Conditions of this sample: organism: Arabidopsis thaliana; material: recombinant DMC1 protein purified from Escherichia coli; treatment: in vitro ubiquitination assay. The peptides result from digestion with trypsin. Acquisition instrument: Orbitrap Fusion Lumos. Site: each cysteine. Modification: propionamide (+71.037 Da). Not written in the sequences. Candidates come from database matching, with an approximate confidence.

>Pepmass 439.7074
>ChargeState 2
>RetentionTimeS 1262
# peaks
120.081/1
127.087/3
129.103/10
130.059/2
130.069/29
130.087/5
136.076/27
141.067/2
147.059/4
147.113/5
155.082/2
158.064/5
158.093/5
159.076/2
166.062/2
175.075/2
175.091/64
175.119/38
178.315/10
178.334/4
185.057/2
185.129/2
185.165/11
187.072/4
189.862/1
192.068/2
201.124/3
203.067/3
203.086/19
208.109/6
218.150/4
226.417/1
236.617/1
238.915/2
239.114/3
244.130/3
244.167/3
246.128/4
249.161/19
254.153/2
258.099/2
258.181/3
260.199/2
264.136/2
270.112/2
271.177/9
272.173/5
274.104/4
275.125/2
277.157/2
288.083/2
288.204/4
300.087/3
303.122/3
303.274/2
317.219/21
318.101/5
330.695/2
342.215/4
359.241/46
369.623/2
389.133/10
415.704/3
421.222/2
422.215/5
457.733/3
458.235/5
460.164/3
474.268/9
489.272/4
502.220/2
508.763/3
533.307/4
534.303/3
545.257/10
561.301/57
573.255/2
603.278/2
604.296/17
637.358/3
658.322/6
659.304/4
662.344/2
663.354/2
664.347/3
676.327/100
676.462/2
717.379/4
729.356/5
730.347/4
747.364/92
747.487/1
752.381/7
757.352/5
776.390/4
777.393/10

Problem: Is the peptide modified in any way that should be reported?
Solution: None.

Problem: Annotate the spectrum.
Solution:
175.119 y1 +R
288.204 y2 +L
359.241 y3 +A
474.268 y4 +D
561.301 y5 +S
676.327 y6 +D
747.364 y7 +A
203.086 b2 +MA
158.093 y1-NH3
271.177 y2-NH3
342.215 y3-NH3
658.322 y6-H2O
659.304 y6-NH3
729.356 y7-H2O
175.091 a2
159.076 int(AD-CO)
185.057 int(DS-H2O)
185.129 int(AL)
187.072 int(AD)
203.067 int(DS)
274.104 int(ADS)
389.133 int(ADSD)

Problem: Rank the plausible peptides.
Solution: MADSDALR
Estimated probability: 0.99
Competing matches: none found

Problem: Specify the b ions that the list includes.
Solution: b2.

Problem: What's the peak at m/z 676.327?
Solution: What appears at m/z 676.327 is y6, namely the last 6 residues (DSDALR), charge 1+.